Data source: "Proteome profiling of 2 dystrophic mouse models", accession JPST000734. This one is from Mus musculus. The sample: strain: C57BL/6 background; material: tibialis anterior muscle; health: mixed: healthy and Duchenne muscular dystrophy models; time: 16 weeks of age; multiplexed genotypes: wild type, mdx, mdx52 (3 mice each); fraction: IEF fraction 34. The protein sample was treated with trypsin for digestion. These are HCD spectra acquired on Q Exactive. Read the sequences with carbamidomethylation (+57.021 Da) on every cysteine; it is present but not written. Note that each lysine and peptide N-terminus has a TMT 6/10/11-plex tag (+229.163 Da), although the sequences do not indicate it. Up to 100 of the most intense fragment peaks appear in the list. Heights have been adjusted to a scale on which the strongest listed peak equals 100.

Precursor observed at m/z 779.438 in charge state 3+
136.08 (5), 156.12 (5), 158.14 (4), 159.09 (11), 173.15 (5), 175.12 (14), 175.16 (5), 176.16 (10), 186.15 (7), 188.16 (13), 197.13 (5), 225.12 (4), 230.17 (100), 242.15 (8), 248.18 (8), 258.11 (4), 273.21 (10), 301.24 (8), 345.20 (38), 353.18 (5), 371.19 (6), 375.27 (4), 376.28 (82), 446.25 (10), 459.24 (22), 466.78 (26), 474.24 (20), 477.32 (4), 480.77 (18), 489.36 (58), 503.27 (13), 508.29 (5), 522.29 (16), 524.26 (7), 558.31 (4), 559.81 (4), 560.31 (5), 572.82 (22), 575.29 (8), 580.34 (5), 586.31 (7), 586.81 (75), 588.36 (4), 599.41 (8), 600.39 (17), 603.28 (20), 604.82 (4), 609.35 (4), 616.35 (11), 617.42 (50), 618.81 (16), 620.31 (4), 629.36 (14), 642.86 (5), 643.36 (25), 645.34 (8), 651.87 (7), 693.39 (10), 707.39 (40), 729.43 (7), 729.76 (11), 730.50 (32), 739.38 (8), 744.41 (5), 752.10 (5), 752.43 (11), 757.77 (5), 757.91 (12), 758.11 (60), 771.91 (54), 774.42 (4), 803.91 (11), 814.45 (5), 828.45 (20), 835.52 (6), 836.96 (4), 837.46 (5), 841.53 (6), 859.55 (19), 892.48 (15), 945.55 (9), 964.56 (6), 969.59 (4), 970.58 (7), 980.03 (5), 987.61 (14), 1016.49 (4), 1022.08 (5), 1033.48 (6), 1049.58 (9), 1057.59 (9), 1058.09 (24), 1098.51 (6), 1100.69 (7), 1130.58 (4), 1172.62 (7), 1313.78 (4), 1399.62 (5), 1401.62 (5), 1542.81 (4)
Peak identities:
376.28	y1 +K
489.36	y2 +L
617.42	y3 +Q
730.50	y4 +I
859.55	y5 +E
987.61	y6 +Q
1100.69	y7 +L
345.20	b1 +D
474.24	b2 +E
603.28	b3 +E
480.77	b4(2+) +K
618.81	b6(2+) +M(+15.99)E
739.38	b8(2+) +LQ
803.91	b9(2+) +E
599.41	y3-18
600.39	y3-17
841.53	y5-18
969.59	y6-18
970.58	y6-17
1172.62	b6-64
1542.81	b9-64
446.25	a2
575.29	a3
758.11	p-64(3+)
353.18	internal ELQ-18
371.19	internal ELQ
616.35	internal EEK
230.17	whole tag
Interpretation: DEEKM(+15.99)ELQEIQLK, about even, 50%; DEEKM(+15.99)EIQEIQLK, about even, 50%
These differ only by I and L, which have the same mass.
Likely interfering peptide: GGDVSVCEWYR (2+, m/z 778.87): y1 175.12, b3 459.24, y3 524.26, b4 558.31, b5 645.34, b6 744.41, b8 1033.48, y8 1098.51